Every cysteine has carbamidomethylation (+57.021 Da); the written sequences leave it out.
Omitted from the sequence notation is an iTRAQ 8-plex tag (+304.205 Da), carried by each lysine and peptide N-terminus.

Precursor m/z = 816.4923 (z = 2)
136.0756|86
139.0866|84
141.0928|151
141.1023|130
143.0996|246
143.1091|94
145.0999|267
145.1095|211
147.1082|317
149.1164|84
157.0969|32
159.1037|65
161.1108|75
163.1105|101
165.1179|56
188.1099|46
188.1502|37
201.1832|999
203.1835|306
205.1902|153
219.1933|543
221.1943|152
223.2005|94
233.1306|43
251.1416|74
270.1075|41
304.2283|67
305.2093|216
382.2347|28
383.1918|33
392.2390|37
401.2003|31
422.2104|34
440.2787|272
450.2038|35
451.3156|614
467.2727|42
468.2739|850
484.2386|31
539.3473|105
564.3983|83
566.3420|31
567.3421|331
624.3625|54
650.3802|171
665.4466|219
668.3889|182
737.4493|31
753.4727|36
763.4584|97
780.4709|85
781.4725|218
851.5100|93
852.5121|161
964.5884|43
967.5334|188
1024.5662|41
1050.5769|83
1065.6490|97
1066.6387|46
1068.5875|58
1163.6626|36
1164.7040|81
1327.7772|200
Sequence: YVTLADTIK (prob. 99%)
Modifications: only the fixed ones
Share of listed intensity explained: 46%
Bond coverage: 8 of 8
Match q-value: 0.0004
Source protein: ATP synthase subunit beta (atpD, B0JFM7)
Protein positions: 437-445
Organism: Microcystis aeruginosa
Measured neutral mass: 1630.970 Da
Peak assignments: b1 (468.2739), y1 (451.3156), b2 (567.3421), a1 (440.2787), y3 (665.4466), b4 (781.4725), cleaved tag (305.2093), b6 (967.5334), b3 (668.3889), b3-H2O (650.3802), b5 (852.5121), a2 (539.3473), y7 (1065.6490), b4-H2O (763.4584), y5 (851.5100), Imm-Y (136.0756), y4 (780.4709), b7-H2O (1050.5769), y2 (564.3983), y8 (1164.7040), b7 (1068.5875), y6 (964.5884), a4 (753.4727), b8-H2O (1163.6626), int TLAD (401.2003)

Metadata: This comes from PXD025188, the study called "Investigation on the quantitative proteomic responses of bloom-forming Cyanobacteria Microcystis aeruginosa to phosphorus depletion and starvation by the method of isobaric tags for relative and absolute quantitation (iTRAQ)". The material is from Microcystis aeruginosa. Conditions of this sample: strain: FACHB-905; material: cells; medium: BG-11 with varied phosphorus; time: 7 days; mixed conditions: phosphorus 5.4 mg/L (2 replicates), 0.054 mg/L (3 replicates), 0 mg/L (3 replicates); fraction: SCX fraction 5. The protease here was trypsin. Acquisition details: instrument Q Exactive HF, fragmentation HCD.